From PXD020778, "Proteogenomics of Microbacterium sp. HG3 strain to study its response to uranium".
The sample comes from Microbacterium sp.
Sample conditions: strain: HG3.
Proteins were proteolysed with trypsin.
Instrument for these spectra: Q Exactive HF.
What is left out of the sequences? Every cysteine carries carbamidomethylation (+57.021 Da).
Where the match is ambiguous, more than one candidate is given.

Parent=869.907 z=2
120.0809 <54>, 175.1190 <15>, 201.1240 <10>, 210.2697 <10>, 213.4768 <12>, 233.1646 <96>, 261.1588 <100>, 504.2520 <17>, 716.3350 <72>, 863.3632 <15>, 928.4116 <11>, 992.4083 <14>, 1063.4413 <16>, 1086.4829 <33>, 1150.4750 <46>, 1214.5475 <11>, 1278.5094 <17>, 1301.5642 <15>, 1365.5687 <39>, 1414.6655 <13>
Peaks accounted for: y1 175.12, y4 504.25, y6 716.34, y7 863.36, y8 992.41, y9 1063.44, y10 1150.48, y13 1365.57, b2 261.16, y8-64 928.41, y10-64 1086.48, y13-64 1301.56, a2 233.16, internal-LS 201.12, imm. F 120.08
Leading candidate: LFLSGASAEM[Oxidation]PDSQNR
Reliability: 0.99
Formula: C72H115N21O27S | Theoretical neutral mass: 1737.7992 Da | Matched intensity: 90% | Bonds covered: 9 of 15 | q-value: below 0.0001 | Order not shown by the fragments: L1-F2, S4-A6, P11-D12, S13-N15